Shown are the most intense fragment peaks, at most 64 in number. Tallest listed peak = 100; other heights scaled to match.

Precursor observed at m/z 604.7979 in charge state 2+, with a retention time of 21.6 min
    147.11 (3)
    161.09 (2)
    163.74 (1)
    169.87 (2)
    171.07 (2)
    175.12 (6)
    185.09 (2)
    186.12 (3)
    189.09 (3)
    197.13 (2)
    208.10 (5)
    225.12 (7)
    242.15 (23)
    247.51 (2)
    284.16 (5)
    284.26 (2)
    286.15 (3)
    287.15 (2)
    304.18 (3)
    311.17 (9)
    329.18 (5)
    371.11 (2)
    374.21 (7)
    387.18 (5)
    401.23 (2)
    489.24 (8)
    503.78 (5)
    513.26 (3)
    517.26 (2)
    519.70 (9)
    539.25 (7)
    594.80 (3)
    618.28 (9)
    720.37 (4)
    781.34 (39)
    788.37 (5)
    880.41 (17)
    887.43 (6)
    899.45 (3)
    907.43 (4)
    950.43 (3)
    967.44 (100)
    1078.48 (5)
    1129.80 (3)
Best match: LQSVYEDAQR, probability 99%
Theoretical neutral mass: 1207.5833 Da
Precursor error: -1.7 ppm
Explained intensity: 71%
Cleavages seen: 7 of 9
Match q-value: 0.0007
Measured neutral mass: 1207.581 Da
Residues whose order the peaks leave open: L1-Q2, A8-Q9
Assigned peaks: 175.12: y1 | 225.12: b2-NH3 | 242.15: b2 | 286.15: y2-NH3 | 311.17: b3-H2O | 329.18: b3 | 374.21: y3 | 489.24: y4 | 539.25: y9-H2O++ | 618.28: y5 | 781.34: y6 | 880.41: y7 | 967.44: y8 | 1078.48: y9-NH3

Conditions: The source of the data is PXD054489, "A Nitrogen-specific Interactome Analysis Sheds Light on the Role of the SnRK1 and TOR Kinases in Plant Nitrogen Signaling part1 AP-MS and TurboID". The specimen is from Arabidopsis thaliana. Experimental condition: strain: PSB-D cell culture; material: cell suspension culture cells. Enzyme used for proteolysis: trypsin. The experiment used Q Exactive as its mass spectrometer.